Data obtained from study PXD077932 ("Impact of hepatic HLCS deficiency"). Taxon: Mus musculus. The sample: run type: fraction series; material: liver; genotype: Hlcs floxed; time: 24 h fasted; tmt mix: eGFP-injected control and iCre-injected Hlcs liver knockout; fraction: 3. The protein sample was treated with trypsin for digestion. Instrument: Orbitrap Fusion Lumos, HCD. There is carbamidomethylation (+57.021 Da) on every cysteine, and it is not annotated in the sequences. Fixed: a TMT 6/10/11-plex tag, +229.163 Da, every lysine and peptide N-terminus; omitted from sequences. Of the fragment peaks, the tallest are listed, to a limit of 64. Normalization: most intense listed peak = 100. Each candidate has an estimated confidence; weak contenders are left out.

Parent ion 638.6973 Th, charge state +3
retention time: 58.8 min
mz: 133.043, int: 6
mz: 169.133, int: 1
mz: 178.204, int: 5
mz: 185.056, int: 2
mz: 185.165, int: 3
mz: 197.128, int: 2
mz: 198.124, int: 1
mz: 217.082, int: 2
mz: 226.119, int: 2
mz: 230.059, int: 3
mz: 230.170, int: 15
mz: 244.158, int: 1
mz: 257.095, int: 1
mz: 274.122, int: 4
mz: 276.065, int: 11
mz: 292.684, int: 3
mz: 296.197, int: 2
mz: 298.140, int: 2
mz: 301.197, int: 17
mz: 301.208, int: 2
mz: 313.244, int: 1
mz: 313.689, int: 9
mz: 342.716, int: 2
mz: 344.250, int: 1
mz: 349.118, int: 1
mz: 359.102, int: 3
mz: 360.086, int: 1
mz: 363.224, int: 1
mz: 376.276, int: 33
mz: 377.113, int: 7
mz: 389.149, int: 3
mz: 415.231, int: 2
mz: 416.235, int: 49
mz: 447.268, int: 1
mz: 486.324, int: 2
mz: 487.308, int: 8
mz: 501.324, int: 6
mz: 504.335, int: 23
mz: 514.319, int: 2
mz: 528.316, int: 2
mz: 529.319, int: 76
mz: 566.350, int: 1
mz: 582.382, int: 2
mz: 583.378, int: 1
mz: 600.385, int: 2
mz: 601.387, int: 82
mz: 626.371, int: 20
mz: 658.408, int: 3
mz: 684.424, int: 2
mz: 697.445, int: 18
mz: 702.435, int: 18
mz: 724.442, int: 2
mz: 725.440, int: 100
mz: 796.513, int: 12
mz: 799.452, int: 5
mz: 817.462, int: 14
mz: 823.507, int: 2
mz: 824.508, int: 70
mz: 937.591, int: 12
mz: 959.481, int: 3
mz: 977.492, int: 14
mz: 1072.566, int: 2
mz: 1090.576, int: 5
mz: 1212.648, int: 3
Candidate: ADIPVVICDTPQK
How sure: secure
Elemental formula: C79[13C]8H146N18[15N]2O25S
Explained intensity: 93%
Bond coverage: 12 of 12
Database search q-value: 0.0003
Taxon: Mus musculus
Residues the ladder does not order: none
Peaks accounted for:
mz: 133.043, int: 6 immonium C(cam)
mz: 169.133, int: 1 internal PV-CO
mz: 178.204, int: 5 unassigned
mz: 185.056, int: 2 unassigned
mz: 185.165, int: 3 unassigned
mz: 197.128, int: 2 internal PV
mz: 198.124, int: 1 internal PQ-CO
mz: 217.082, int: 2 internal DT
mz: 226.119, int: 2 internal PQ
mz: 230.059, int: 3 unassigned
mz: 230.170, int: 15 intact tag
mz: 244.158, int: 1 y2-NH3++
mz: 257.095, int: 1 unassigned
mz: 274.122, int: 4 internal IC
mz: 276.065, int: 11 internal CD
mz: 292.684, int: 3 y3-NH3++
mz: 296.197, int: 2 internal PVV
mz: 298.140, int: 2 unassigned
mz: 301.197, int: 17 y3++
mz: 301.208, int: 2 b1
mz: 313.244, int: 1 unassigned
mz: 313.689, int: 9 unassigned
mz: 342.716, int: 2 y4-H2O++
mz: 344.250, int: 1 unassigned
mz: 349.118, int: 1 unassigned
mz: 359.102, int: 3 internal CDT-H2O
mz: 360.086, int: 1 unassigned
mz: 363.224, int: 1 unassigned
mz: 376.276, int: 33 y1
mz: 377.113, int: 7 internal CDT
mz: 389.149, int: 3 internal ICD
mz: 415.231, int: 2 unassigned
mz: 416.235, int: 49 b2
mz: 447.268, int: 1 unassigned
mz: 486.324, int: 2 y2-H2O
mz: 487.308, int: 8 y2-NH3
mz: 501.324, int: 6 a3
mz: 504.335, int: 23 y2
mz: 514.319, int: 2 unassigned
mz: 528.316, int: 2 unassigned
mz: 529.319, int: 76 b3
mz: 566.350, int: 1 unassigned
mz: 582.382, int: 2 unassigned
mz: 583.378, int: 1 y3-H2O
mz: 600.385, int: 2 unassigned
mz: 601.387, int: 82 y3
mz: 626.371, int: 20 b4
mz: 658.408, int: 3 unassigned
mz: 684.424, int: 2 y4-H2O
mz: 697.445, int: 18 a5
mz: 702.435, int: 18 y4
mz: 724.442, int: 2 unassigned
mz: 725.440, int: 100 b5
mz: 796.513, int: 12 a6
mz: 799.452, int: 5 y5-H2O
mz: 817.462, int: 14 y5
mz: 823.507, int: 2 unassigned
mz: 824.508, int: 70 b6
mz: 937.591, int: 12 b7
mz: 959.481, int: 3 y6-H2O
mz: 977.492, int: 14 y6
mz: 1072.566, int: 2 y7-H2O
mz: 1090.576, int: 5 y7
mz: 1212.648, int: 3 b9